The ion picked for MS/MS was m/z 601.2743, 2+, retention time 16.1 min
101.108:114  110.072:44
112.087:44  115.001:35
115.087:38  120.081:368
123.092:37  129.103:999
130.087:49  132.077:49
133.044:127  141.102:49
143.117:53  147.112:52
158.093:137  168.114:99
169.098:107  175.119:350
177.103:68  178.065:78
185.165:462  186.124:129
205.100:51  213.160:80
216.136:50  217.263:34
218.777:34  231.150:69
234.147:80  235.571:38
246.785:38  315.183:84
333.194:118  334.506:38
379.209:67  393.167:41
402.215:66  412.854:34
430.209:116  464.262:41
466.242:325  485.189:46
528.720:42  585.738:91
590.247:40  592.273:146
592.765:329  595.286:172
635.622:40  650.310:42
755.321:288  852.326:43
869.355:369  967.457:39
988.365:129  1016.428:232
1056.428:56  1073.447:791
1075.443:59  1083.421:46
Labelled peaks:
175.12 → y(1) +R
379.21 → y(3) +GF
466.24 → y(4) +S
595.29 → y(5) +E
755.32 → y(6) +C[Carbamidomethyl]
869.36 → y(7) +N
1016.43 → y(8) +F
1073.45 → y(9) +G
186.12 → b(2) +KG
333.19 → b(3) +F
158.09 → y(1)-NH3
852.33 → y(7)-NH3
1056.43 → y(9)-NH3
528.72 → y(9)-NH3 2+
168.11 → b(2)-H2O
169.10 → b(2)-NH3
315.18 → b(3)-H2O
430.21 → b(4)-NH3
590.25 → b(5)-NH3
101.11 → a(1)
592.27 → precursor-H2O 2+
592.77 → precursor-NH3 2+
177.10 → internal-GF-CO
205.10 → internal-GF
112.09 → imm R-NH3
120.08 → imm F
133.04 → imm C(cam)
Top hit: KGFNC[Carbamidomethyl]ESGFR (prob. 99%)
Modified residues: carbamidomethylation on C5 | Elemental formula: C51H76N16O16S | Monoisotopic mass: 1200.5346 Da | Cleavages seen: 8 of 9 | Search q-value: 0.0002 | Measured neutral mass: 1200.534 Da | Order not shown by the fragments: G8-F9

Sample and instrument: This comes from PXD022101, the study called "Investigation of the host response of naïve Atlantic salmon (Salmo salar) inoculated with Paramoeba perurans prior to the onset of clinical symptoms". Material from Salmo salar was analysed. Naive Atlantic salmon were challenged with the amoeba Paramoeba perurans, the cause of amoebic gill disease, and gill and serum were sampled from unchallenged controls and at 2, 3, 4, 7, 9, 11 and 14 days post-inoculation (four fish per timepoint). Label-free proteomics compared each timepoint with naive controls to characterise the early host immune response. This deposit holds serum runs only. Sample details: material: blood serum. The protein sample was treated with trypsin for digestion. MS2 spectra: HCD, acquired on Q Exactive.